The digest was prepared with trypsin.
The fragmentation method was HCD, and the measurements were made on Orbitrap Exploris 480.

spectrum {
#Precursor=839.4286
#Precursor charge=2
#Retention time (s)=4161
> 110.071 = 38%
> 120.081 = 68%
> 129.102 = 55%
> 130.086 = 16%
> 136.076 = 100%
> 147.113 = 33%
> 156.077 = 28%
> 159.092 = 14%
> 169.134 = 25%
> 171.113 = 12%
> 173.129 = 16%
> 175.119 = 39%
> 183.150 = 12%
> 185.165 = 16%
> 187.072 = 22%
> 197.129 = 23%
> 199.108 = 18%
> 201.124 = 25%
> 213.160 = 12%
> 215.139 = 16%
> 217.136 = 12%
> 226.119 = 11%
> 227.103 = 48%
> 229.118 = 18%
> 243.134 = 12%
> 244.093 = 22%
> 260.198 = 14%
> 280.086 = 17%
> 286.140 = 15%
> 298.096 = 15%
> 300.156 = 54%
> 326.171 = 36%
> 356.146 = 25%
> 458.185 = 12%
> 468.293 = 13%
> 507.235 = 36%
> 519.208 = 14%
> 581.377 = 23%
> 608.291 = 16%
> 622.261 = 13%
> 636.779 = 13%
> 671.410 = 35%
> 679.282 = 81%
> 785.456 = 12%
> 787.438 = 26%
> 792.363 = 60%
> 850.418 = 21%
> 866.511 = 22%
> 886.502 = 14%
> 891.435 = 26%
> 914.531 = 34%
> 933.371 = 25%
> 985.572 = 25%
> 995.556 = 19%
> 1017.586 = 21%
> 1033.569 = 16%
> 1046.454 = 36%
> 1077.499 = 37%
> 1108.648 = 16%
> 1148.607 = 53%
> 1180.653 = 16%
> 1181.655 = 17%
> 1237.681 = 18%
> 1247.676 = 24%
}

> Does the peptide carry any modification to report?
Negative.

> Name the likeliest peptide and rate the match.
ADIMVDFTNPQSVLK
Confidence: high
Next best: none

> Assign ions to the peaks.
120.08 Imm-F
129.10 y1-H2O+
130.09 y1-NH3+
147.11 y1+
187.07 b2+
260.20 y2+
300.16 b3+
671.41 y6+
785.46 y7+
792.36 b7+
886.50 y8+
1033.57 y9+
1148.61 y10+
1247.68 y11+

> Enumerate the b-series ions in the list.
b2, b3 and b7.

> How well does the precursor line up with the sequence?
Calc. m/z 839.4295, error -1.0 ppm.